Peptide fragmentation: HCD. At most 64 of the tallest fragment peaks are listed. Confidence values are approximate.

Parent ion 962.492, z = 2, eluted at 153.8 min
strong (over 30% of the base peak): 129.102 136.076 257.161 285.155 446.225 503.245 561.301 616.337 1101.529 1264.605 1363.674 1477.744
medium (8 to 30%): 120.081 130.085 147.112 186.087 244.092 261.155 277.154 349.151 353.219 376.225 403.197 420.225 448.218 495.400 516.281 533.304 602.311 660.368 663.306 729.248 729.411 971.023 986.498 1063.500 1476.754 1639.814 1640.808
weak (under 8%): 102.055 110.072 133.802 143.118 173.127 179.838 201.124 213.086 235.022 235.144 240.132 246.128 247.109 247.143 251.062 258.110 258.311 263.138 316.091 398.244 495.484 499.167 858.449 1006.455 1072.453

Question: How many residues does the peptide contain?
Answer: The peptide is 18 residues long.

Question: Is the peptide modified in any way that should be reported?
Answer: No, nothing to report.

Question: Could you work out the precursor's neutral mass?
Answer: Subtract 1.00728 from the m/z and multiply the result by 2: 1922.969 Da.

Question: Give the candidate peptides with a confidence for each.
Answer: GGAVYLVYDQELLGPSDK
Probability: 99%
Not ruled out: none

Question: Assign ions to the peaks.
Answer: 102.06: imm(E); 129.10: y1-H2O; 130.09: y1-NH3; 136.08: imm(Y); 147.11: y1; 186.09: b3; 235.14: internal VY-CO; 244.09: internal DQ; 257.16: a4; 258.11: internal QE; 263.14: internal VY; 277.15: internal YL; 285.16: b4; 376.23: internal VYL; 420.23: a5; 446.23: y4; 448.22: b5; 503.25: y5; 533.30: a6; 561.30: b6; 616.34: y6; 660.37: b7; 729.41: y7; 858.45: y8; 1101.53: y10; 1264.61: y11; 1363.67: y12; 1476.75: y13; 1639.81: y14; 1640.81: y14 isotope